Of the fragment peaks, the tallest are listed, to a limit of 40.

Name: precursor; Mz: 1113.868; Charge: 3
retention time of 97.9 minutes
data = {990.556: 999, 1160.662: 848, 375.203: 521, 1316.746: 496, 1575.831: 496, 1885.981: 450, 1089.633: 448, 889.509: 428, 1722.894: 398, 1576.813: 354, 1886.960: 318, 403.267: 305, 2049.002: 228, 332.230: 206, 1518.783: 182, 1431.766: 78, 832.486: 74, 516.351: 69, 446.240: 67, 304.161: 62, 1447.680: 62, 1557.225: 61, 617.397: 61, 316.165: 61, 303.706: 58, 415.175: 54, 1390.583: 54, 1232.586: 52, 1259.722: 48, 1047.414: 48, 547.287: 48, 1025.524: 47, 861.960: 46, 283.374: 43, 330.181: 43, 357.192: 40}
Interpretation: NIFATDSQNNWYYFGSDGVAVTGSQTIAGKK
Match probability: 99%
Other possibilities: none
Modified residues: none | Elemental formula: C149H219N39O49 | Calculated mass: 3338.5844 Da | Explained intensity: 85% | Protein: Glucosyltransferase-S (gtfD, P49331) | Location: 1311-1341 | Species: Streptococcus mutans | Residues the ladder does not order: N1-F3, D6-W11, S24-Q25, G29-K31
What each peak is: {"332.230": "y3", "357.192": "b3-18", "375.203": "b3", "403.267": "y4", "415.175": "int. NNW", "446.240": "b4", "516.351": "y5", "547.287": "b5", "617.397": "y6", "832.486": "y8", "861.960": "y18^2", "889.509": "y9", "990.556": "y10", "1089.633": "y11", "1160.662": "y12", "1259.722": "y13", "1316.746": "y14", "1431.766": "y15", "1447.680": "y27^2", "1518.783": "y16", "1575.831": "y17", "1722.894": "y18", "1885.981": "y19", "2049.002": "y20"}

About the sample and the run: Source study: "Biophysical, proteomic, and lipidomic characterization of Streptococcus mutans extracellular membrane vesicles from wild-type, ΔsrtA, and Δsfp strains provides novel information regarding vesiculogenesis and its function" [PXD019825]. Sample origin: Streptococcus mutans serotype C. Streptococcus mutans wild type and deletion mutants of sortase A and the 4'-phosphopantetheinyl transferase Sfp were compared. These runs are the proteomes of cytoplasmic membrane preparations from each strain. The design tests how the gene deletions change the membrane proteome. The sample: material: cytoplasmic membrane; medium: Terleckyj defined medium; genotype: srtA deletion. Digestion protease: trypsin. Measurements were performed with Q Exactive HF as the instrument.